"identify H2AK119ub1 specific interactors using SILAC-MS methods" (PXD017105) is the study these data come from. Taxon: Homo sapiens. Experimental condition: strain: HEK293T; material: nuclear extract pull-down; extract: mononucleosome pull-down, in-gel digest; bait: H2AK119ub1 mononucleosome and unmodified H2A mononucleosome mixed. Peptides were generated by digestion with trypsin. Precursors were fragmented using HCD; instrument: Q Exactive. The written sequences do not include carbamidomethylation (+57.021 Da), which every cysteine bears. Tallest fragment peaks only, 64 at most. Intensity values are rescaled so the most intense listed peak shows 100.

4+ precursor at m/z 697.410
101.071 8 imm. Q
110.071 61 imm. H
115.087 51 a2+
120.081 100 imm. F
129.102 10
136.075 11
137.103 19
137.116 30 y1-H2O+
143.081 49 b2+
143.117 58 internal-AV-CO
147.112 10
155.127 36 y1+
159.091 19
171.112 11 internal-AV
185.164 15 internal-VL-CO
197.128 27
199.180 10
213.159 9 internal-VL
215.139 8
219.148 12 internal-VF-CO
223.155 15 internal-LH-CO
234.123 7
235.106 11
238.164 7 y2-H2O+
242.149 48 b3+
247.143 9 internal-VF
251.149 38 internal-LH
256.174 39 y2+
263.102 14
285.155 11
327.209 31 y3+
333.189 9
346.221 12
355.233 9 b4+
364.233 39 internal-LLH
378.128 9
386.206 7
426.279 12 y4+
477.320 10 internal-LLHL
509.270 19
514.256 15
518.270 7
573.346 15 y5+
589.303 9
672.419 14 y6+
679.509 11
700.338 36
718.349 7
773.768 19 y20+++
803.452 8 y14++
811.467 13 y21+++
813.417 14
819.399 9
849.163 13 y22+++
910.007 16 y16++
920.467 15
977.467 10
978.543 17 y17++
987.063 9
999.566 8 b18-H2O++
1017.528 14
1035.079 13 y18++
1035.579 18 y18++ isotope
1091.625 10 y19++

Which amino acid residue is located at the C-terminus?
K, that is, lysine.

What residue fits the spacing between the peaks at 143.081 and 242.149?
Measured gap 99.068 versus residue mass 99.068: a match to valine (V).

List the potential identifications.
AAVLLHLLHNVVR(+10)PQDQTVVFVATK(+8) - 99%

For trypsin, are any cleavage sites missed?
No.

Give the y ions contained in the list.
y1, y2, y3, y4, y5, y6, y14, y16, y17, y18, y19, y20, y21 and y22.

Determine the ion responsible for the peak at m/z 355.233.
The signal at m/z 355.233 is annotated b4+: the first 4 residues (AAVL), charge 1+.